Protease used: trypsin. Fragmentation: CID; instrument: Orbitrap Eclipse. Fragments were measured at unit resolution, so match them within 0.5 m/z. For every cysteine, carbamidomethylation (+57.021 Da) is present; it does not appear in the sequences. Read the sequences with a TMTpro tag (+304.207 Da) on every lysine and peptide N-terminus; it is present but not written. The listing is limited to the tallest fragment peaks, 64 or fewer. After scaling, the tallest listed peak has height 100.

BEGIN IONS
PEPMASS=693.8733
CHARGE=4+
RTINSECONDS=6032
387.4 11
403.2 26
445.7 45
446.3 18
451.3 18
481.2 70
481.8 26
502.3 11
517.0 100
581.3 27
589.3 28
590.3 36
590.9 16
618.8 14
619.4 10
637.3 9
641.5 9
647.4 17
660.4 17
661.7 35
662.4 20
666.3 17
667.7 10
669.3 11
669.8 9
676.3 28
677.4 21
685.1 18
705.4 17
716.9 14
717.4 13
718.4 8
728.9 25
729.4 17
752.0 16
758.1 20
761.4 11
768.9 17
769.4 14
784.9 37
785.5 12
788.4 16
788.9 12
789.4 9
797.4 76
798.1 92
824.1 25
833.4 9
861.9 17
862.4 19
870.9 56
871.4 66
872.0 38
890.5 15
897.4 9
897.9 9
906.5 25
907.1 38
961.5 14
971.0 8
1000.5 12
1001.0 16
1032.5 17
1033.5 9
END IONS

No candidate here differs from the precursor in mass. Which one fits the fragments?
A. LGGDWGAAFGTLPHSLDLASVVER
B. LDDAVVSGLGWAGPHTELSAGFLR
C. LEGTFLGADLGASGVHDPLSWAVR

The peptide is LGGDWGAAFGTLPHSLDLASVVER (A). b and y ions matched in the spectrum: 20 for A, 6 for B and 6 for C.

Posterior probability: 99%
Assigned peaks: y(3)+ = 403.2, y(4)+ = 502.3, y(5)+ = 589.3, y(6)+ = 660.4, y(12)++ = 661.7, y(14)++ = 768.9, y(15)++ = 797.4, y(16)++ = 871.4, y(17)++ = 906.5, b(4)+ = 647.4, b(5)+ = 833.4, b(6)+ = 890.5, b(7)+ = 961.5, b(8)+ = 1032.5, b(17)++ = 1000.5, b(8)+ isotope = 1033.5